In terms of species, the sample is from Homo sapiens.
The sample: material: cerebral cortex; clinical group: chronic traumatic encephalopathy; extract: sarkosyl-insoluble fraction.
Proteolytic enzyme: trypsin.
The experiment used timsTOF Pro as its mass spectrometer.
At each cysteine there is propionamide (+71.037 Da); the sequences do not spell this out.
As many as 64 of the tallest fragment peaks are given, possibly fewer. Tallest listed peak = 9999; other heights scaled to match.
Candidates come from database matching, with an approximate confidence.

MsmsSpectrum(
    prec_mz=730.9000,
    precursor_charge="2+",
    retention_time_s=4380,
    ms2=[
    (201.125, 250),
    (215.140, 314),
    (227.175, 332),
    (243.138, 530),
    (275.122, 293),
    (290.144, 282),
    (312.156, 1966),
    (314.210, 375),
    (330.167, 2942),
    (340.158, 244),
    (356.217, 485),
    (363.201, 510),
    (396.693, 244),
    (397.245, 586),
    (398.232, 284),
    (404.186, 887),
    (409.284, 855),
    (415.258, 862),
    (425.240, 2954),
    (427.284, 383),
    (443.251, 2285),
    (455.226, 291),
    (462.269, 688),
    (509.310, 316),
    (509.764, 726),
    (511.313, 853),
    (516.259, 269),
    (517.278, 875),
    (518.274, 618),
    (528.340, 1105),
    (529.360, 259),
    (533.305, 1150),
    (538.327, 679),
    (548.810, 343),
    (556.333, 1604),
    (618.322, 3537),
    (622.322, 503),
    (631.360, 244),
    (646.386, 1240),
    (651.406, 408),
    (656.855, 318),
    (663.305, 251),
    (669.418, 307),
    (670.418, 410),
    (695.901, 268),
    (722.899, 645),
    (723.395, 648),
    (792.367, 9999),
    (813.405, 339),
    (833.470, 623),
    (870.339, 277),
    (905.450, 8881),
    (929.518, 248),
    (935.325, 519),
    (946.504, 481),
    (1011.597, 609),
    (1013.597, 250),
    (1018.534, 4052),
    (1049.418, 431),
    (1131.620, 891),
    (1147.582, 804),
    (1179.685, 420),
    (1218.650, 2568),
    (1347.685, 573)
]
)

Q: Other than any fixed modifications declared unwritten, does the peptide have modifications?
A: No modifications to list.

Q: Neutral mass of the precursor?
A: In daltons, 1459.785, from (m/z − 1.00728) × 2.

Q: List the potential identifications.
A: LESLLLCTLNDR
Probability correct: 99%

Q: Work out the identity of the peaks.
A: 201.13: int(SL), 215.14: a2, 227.18: int(LL), 243.14: b2, 290.14: y2, 312.16: b3-H2O, 314.21: int(SLL), 330.17: b3, 396.69: y6(2+), 404.19: y3, 415.26: a4, 425.24: b4-H2O, 443.25: b4, 509.76: y8(2+), 517.28: y4, 528.34: a5, 538.33: b5-H2O, 556.33: b5, 618.32: y5, 651.41: b6-H2O, 669.42: b6, 792.37: y6, 905.45: y7, 1018.53: y8, 1131.62: y9, 1218.65: y10, 1347.69: y11